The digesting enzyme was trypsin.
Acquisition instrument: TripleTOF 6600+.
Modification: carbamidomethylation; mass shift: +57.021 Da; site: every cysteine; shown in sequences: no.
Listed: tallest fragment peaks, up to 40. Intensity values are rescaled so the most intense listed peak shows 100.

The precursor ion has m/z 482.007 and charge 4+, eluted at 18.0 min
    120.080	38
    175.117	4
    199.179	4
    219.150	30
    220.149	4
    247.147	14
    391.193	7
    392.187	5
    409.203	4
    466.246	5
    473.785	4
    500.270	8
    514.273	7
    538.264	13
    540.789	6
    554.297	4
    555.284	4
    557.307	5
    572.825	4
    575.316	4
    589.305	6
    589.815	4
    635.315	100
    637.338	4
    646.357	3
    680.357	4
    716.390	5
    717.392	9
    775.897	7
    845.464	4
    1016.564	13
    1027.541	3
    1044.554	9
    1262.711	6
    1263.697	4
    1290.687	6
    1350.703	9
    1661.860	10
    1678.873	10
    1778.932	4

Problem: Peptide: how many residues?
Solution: 16 residues long.

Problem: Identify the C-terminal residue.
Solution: Arginine (R).

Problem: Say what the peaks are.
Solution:
y5 635.315
immonium F 120.080
a2 219.150
b2 247.147
y4 538.264
y14 1678.873
y14-NH3 1661.860
y11 1350.703
y13²⁺ 775.897
y3 391.193
b10²⁺ 589.305
b11 1290.687
b9²⁺ 540.789
b5-H2O 557.307
y7 845.464
y1 175.117
b5 575.316
b11-NH3²⁺ 637.338

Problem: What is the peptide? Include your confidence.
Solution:
1. FVQSLPHRDPIPFSER | 0.99

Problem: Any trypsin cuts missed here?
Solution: The count is 1, after R8.

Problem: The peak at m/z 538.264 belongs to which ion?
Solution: The signal at m/z 538.264 corresponds to y4, namely the last 4 residues (FSER), charge 1+.

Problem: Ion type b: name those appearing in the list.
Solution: b2, b5, b9, b10 and b11.